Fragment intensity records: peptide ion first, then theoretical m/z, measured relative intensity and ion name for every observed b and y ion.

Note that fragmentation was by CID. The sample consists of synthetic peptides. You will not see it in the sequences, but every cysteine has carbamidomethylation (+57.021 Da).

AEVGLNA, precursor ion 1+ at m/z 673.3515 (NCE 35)
peak 602.314 10 <y6>, peak 584.304 769 <b6>, peak 473.272 859 <y5>, peak 470.261 999 <b5>, peak 374.203 170 <y4>,
peak 357.177 90 <b4>, peak 317.182 60 <y3>, peak 300.155 100 <b3>, peak 204.098 50 <y2>, peak 201.087 20 <b2>

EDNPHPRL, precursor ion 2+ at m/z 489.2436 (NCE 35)
peak 733.410 217 <y6>, peak 619.367 521 <y5>, peak 593.231 304 <b5>, peak 522.315 87 <y4>, peak 456.173 130 <b4>,
peak 424.722 174 <y7 2+>, peak 423.696 304 <b7 2+>, peak 385.256 999 <y3>, peak 367.209 391 <y6 2+>, peak 359.120 130 <b3>,
peak 310.187 261 <y5 2+>, peak 261.661 304 <y4 2+>, peak 245.077 87 <b2>

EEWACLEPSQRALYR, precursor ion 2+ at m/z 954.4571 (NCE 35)
peak 1733.795 140 <b14>, peak 1570.732 40 <b13>, peak 1386.611 40 <b11>, peak 1119.591 20 <y9>, peak 1102.451 220 <b9>,
peak 990.548 440 <y8>, peak 918.366 100 <b7>, peak 893.495 40 <y7>, peak 889.936 559 <y14 2+>, peak 825.414 999 <y13 2+>,
peak 806.463 20 <y6>, peak 789.324 80 <b6>, peak 732.375 80 <y12 2+>, peak 696.856 60 <y11 2+>, peak 678.405 20 <y5>,
peak 676.240 40 <b5>, peak 616.841 40 <y10 2+>, peak 522.303 100 <y4>, peak 516.209 40 <b4>, peak 495.778 300 <y8 2+>,
peak 451.266 20 <y3>, peak 445.172 40 <b3>, peak 338.182 20 <y2>

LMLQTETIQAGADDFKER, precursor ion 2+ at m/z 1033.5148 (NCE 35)
peak 1891.911 70 <b17>, peak 1821.898 30 <y16>, peak 1708.814 20 <y15>, peak 1580.755 230 <y14>, peak 1487.705 90 <b14>,
peak 1479.707 210 <y13>, peak 1372.678 70 <b13>, peak 1350.665 559 <y12>, peak 1257.651 40 <b12>, peak 1249.617 400 <y11>,
peak 1186.614 40 <b11>, peak 1136.533 679 <y10>, peak 1129.592 170 <b10>, peak 1058.555 60 <b9>, peak 1008.474 869 <y9>,
peak 976.973 140 <y17 2+>, peak 946.459 30 <b17 2+>, peak 937.437 999 <y8>, peak 930.496 110 <b8>, peak 911.453 619 <y16 2+>,
peak 881.938 90 <b16 2+>, peak 880.416 160 <y7>, peak 854.910 70 <y15 2+>, peak 817.412 80 <b7>, peak 809.379 310 <y6>,
peak 790.881 160 <y14 2+>, peak 740.357 50 <y13 2+>, peak 716.365 70 <b6>, peak 694.352 500 <y5>, peak 675.836 50 <y12 2+>,
peak 625.312 20 <y11 2+>, peak 587.322 50 <b5>, peak 579.325 480 <y4>, peak 568.770 50 <y10 2+>, peak 486.274 70 <b4>,
peak 432.257 60 <y3>, peak 358.216 20 <b3>, peak 304.162 20 <y2>

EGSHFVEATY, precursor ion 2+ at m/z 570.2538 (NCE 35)
peak 958.427 849 <b9>, peak 857.379 410 <b8>, peak 786.342 190 <b7>, peak 729.345 30 <y6>, peak 657.299 190 <b6>,
peak 582.277 10 <y5>, peak 558.231 40 <b5>, peak 505.733 20 <y9 2+>, peak 483.209 160 <y4>, peak 479.717 999 <b9 2+>,
peak 433.706 10 <y7 2+>, peak 429.193 50 <b8 2+>, peak 411.162 20 <b4>, peak 393.674 10 <b7 2+>, peak 354.166 90 <y3>,
peak 329.153 20 <b6 2+>, peak 283.129 340 <y2>, peak 187.071 20 <b2>, peak 182.081 370 <y1>

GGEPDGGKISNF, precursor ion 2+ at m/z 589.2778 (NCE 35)
peak 1012.469 30 <b11>, peak 934.463 180 <y9>, peak 898.427 50 <b10>, peak 837.410 20 <y8>, peak 811.394 60 <b9>,
peak 722.383 50 <y7>, peak 698.310 50 <b8>, peak 665.362 20 <y6>, peak 608.340 10 <y5>, peak 570.215 50 <b7>,
peak 560.767 40 <y11 2+>, peak 532.256 60 <y10 2+>, peak 513.194 20 <b6>, peak 506.738 80 <b11 2+>, peak 480.245 50 <y4>,
peak 467.735 999 <y9 2+>, peak 456.173 30 <b5>, peak 367.161 30 <y3>, peak 341.146 10 <b4>, peak 280.129 20 <y2>,
peak 244.093 30 <b3>

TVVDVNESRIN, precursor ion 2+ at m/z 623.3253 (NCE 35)
peak 1113.590 569 <b10>, peak 1045.527 669 <y9>, peak 1000.506 819 <b9>, peak 946.459 599 <y8>, peak 844.405 80 <b8>,
peak 831.432 240 <y7>, peak 757.373 180 <b7>, peak 732.363 999 <y6>, peak 618.321 10 <y5>, peak 572.801 20 <y10 2+>,
peak 557.299 500 <b10 2+>, peak 523.267 919 <y9 2+>, peak 514.287 450 <b5>, peak 500.757 659 <b9 2+>, peak 489.278 529 <y4>,
peak 473.733 20 <y8 2+>, peak 416.220 60 <y7 2+>, peak 415.219 200 <b4>, peak 402.246 240 <y3>, peak 300.192 140 <b3>,
peak 246.145 270 <y2>, peak 201.123 220 <b2>

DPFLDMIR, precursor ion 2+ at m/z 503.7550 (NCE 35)
peak 832.391 60 <b7>, peak 794.423 350 <y6>, peak 719.307 40 <b6>, peak 647.354 569 <y5>, peak 588.266 80 <b5>,
peak 534.270 999 <y4>, peak 473.239 290 <b4>, peak 446.241 260 <y7 2+>, peak 419.243 150 <y3>, peak 397.715 340 <y6 2+>,
peak 360.155 380 <b3>, peak 288.203 50 <y2>, peak 213.087 70 <b2>, peak 175.119 30 <y1>

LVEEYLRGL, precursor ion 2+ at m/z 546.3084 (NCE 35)
peak 978.525 30 <y8>, peak 960.515 30 <b8>, peak 903.493 210 <b7>, peak 879.457 999 <y7>, peak 750.414 260 <y6>,
peak 747.392 100 <b6>, peak 634.308 100 <b5>, peak 621.372 230 <y5>, peak 489.766 40 <y8 2+>, peak 480.761 70 <b8 2+>,
peak 471.245 90 <b4>, peak 458.309 220 <y4>, peak 452.250 100 <b7 2+>, peak 440.232 110 <y7 2+>, peak 345.224 230 <y3>,
peak 342.202 60 <b3>, peak 311.190 20 <y5 2+>, peak 213.160 190 <b2>, peak 189.123 60 <y2>

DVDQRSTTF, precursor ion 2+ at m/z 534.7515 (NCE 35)
peak 903.417 559 <b8>, peak 854.400 999 <y7>, peak 802.369 709 <b7>, peak 739.373 180 <y6>, peak 701.321 100 <b6>,
peak 614.289 190 <b5>, peak 611.315 220 <y5>, peak 477.238 40 <y8 2+>, peak 458.188 60 <b4>, peak 455.214 70 <y4>,
peak 452.212 370 <b8 2+>, peak 427.704 410 <y7 2+>, peak 368.182 40 <y3>, peak 330.130 90 <b3>, peak 267.134 500 <y2>,
peak 215.103 280 <b2>, peak 166.086 180 <y1>

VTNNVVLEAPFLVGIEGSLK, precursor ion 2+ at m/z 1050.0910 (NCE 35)
peak 1695.932 10 <b16>, peak 1670.973 20 <y16>, peak 1571.904 260 <y15>, peak 1566.889 20 <b15>, peak 1472.836 330 <y14>,
peak 1453.805 10 <b14>, peak 1396.783 90 <b13>, peak 1359.752 360 <y13>, peak 1297.715 30 <b12>, peak 1230.709 609 <y12>,
peak 1184.631 20 <b11>, peak 1159.672 999 <y11>, peak 1062.619 20 <y10>, peak 1000.557 10 <y19 2+>, peak 950.033 20 <y18 2+>,
peak 940.510 260 <b9>, peak 915.551 70 <y9>, peak 869.473 120 <b8>, peak 835.990 20 <y16 2+>, peak 802.467 80 <y8>,
peak 786.456 10 <y15 2+>, peak 740.430 60 <b7>, peak 703.398 190 <y7>, peak 646.377 20 <y6>, peak 627.346 70 <b6>,
peak 533.293 40 <y5>, peak 528.278 110 <b5>, peak 429.209 30 <b4>, peak 404.250 20 <y4>